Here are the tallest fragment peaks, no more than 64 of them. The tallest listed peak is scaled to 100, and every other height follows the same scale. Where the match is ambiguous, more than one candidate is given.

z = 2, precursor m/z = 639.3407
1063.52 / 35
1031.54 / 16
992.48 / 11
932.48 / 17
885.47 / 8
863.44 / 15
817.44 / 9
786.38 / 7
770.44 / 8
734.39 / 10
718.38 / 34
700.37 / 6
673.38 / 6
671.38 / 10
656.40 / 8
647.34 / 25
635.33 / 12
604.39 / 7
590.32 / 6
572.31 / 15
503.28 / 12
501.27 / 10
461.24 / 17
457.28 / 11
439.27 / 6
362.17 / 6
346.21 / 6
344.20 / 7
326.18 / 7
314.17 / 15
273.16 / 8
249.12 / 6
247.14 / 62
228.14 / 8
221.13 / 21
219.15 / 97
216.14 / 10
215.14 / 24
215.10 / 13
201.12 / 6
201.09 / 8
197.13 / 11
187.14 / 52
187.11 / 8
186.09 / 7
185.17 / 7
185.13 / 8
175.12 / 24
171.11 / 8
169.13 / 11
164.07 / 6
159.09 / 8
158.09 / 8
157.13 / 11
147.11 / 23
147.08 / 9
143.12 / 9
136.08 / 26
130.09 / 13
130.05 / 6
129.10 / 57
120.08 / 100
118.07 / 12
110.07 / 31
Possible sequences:
- FVVDVAGSKIDQ	more likely than not
- FVVDVAGSKLDQ	less likely
Interpreted peaks, taking the likeliest candidate: 147.08 = y1 | 503.28 = y4 | 590.32 = y5 | 647.34 = y6 | 718.38 = y7 | 817.44 = y8 | 932.48 = y9 | 1031.54 = y10 | 247.14 = b2 | 346.21 = b3 | 461.24 = b4 | 130.05 = y1-NH3 | 572.31 = y5-H2O | 219.15 = a2 | 143.12 = internal-VA-CO | 171.11 = internal-VA | 215.10 = internal-VD | 216.14 = internal-SK | 228.14 = internal-VAG | 273.16 = internal-GSK | 314.17 = internal-VVD | 120.08 = Imm-F

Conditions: Proteolytic enzyme: trypsin. The method of fragmentation was HCD.